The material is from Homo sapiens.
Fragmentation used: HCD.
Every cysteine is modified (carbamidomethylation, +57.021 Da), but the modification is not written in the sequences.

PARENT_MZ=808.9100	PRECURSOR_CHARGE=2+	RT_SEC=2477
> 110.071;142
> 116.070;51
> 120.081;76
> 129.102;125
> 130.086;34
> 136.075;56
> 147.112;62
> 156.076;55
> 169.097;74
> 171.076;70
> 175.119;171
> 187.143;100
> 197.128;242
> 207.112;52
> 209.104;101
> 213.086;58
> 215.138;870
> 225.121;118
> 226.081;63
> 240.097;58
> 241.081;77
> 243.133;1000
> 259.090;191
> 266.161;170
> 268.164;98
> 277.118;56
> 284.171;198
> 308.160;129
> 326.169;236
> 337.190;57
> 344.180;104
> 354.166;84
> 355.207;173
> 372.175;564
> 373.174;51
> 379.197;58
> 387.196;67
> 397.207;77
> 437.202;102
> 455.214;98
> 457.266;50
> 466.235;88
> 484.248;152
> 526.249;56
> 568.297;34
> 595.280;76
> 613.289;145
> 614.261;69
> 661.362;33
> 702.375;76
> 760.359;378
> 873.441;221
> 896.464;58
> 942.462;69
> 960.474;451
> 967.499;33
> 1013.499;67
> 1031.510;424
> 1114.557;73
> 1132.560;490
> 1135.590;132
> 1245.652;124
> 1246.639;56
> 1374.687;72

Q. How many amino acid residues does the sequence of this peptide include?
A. Its length is 14 residues.

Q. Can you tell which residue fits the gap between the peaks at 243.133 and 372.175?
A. The gap is 129.042, which matches glutamate (E), residue mass 129.043.

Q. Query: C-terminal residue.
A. Residue: lysine (K).

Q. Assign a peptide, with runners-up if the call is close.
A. LEELTASLFEEAHK (prob. 0.99)

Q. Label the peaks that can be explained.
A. 147.112 (y1 +K); 284.171 (y2 +H); 355.207 (y3 +A); 484.248 (y4 +E); 613.289 (y5 +E); 760.359 (y6 +F); 873.441 (y7 +L); 960.474 (y8 +S); 1031.510 (y9 +A); 1132.560 (y10 +T); 1245.652 (y11 +L); 1374.687 (y12 +E); 243.133 (b2 +LE); 372.175 (b3 +E); 129.102 (y1-H2O); 130.086 (y1-NH3); 266.161 (y2-H2O); 466.235 (y4-H2O); 595.280 (y5-H2O); 942.462 (y8-H2O); 1013.499 (y9-H2O); 1114.557 (y10-H2O); 225.121 (b2-H2O); 354.166 (b3-H2O); 568.297 (b5-H2O); 215.138 (a2); 344.180 (a3); 209.104 (internal-AH); 241.081 (internal-EE-H2O); 259.090 (internal-EE); 277.118 (internal-FE); 110.071 (H immonium); 120.081 (F immonium)

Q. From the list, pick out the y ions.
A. y1, y2, y3, y4, y5, y6, y7, y8, y9, y10, y11 and y12.